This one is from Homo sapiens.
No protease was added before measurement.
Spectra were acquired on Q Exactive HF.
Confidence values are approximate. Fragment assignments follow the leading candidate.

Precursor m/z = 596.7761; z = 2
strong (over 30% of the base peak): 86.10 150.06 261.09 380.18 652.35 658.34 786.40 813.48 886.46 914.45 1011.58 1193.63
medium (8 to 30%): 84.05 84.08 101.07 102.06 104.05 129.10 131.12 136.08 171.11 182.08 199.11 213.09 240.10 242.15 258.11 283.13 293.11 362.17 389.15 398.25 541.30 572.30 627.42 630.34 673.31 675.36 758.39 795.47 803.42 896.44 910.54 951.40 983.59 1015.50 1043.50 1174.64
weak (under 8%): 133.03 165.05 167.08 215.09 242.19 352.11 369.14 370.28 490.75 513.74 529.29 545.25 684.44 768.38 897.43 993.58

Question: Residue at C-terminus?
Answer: M, that is, methionine.

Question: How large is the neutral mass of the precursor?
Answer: 1191.538 Da [(m/z − 1.00728) × 2].

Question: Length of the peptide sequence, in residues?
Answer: 9 amino acid residues.

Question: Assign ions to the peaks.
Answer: y1 +M = 150.06, y7 = 951.40, b2 +LQ = 242.15, b3 +R = 398.25, b4 +M = 529.29, b5 +E = 658.34, b6 +Q = 786.40, b7 +Q = 914.45, b8 +E = 1043.50, y2-18 = 261.09, y3-18 = 389.15, b6-18 = 768.38, b7-18 = 896.44, b7-17 = 897.43, b8-17^2 = 513.74, a5 = 630.34, a6 = 758.39, a7 = 886.46, a8 = 1015.50, int. QRME = 545.25, Imm-E-18 = 84.05, Imm-L/I = 86.10, Imm-Q = 101.07, Imm-E = 102.06, Imm-M = 104.05

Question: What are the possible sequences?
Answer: LQRMEQQEM [99%]
Looks chimeric with: KLKGTVGEPTY [z=2] - y1 = 182.08, b2 = 242.19, y2 = 283.13, b3 = 370.28, y3 = 380.18, b6 = 627.42, b7 = 684.44, b8 = 813.48, b9 = 910.54, b10 = 1011.58